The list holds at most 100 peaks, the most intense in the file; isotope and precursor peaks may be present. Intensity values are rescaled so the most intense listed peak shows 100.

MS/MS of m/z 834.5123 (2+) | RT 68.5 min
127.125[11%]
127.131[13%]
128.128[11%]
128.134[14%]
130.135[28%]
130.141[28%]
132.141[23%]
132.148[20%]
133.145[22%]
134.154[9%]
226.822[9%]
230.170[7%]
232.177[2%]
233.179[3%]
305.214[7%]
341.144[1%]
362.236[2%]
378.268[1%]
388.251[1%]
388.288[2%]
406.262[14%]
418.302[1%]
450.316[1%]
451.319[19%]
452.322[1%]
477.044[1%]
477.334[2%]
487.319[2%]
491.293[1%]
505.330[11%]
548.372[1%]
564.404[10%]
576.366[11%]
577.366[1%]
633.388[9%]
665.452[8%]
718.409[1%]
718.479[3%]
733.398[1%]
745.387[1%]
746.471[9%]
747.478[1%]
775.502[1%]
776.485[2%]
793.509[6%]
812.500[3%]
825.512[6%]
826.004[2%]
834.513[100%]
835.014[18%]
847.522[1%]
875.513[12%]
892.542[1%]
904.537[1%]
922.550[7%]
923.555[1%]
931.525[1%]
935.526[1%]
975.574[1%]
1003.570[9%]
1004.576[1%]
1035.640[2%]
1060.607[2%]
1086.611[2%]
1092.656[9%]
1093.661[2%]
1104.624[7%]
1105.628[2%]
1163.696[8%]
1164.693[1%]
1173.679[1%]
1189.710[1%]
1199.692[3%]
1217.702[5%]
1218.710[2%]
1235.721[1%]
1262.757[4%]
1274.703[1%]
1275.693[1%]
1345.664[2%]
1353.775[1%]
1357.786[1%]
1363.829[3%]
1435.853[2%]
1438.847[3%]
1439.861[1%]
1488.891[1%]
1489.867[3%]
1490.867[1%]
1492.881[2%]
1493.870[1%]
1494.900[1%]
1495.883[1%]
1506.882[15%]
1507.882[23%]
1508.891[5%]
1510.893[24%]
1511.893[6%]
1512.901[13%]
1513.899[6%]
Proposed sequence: (tmtpro)-TVAGLEQTLK(tmtpro)
Assignment confidence: confident, 99%
Lower-ranked matches: none close
Modified residues: a TMTpro tag on the N-terminus and a TMTpro tag on K10
Formula: C62[13C]14H132N14[15N]4O22
Theoretical neutral mass: 1667.0115 Da
Matched intensity: 76%
Bonds covered: 9 of 9
Protein match: Tryptophan 2,3-dioxygenase (kynA, Q6MM37)
Location: 220-229
Precursor neutral mass: 1667.010 Da
Annotation:
ion	m/z
reporter ion	127.125
reporter ion	127.131
reporter ion	128.128
reporter ion	128.134
reporter ion	130.135
reporter ion	130.141
reporter ion	132.141
reporter ion	132.148
reporter ion	133.145
reporter ion	134.154
intact tag	305.214
a1	378.268
b1	406.262
y1	451.319
y1 13C	452.322
a2	477.334
b2-H2O	487.319
b2	505.330
a3	548.372
y2	564.404
b3	576.366
b3 13C	577.366
b4	633.388
y3	665.452
a5	718.479
b5	746.471
b5 13C	747.478
y4-H2O	775.502
y4-NH3	776.485
y4	793.509
p-H2O++	825.512
p++	834.513
p++ 13C	835.014
a6	847.522
b6	875.513
y5-H2O	904.537
y5	922.550
y5 13C	923.555
a7	975.574
b7	1003.570
b7 13C	1004.576
y6	1035.640
b8-H2O	1086.611
y7	1092.656
y7 13C	1093.661
b8	1104.624
b8 13C	1105.628
y8	1163.696
y8 13C	1164.693
a9	1189.710
b9-H2O	1199.692
b9	1217.702
b9 13C	1218.710
y9	1262.757

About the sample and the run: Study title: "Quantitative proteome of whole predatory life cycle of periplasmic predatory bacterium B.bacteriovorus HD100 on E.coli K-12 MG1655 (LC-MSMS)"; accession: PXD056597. Taxonomy: Bdellovibrio bacteriovorus HD100. Recorded for this sample: strain: HD100 and K-12 MG1655; material: cell pellet; genotype: wild type; medium: Ca/HEPES buffer. Proteins were cut into peptides with trypsin. MS used: Orbitrap Fusion Lumos.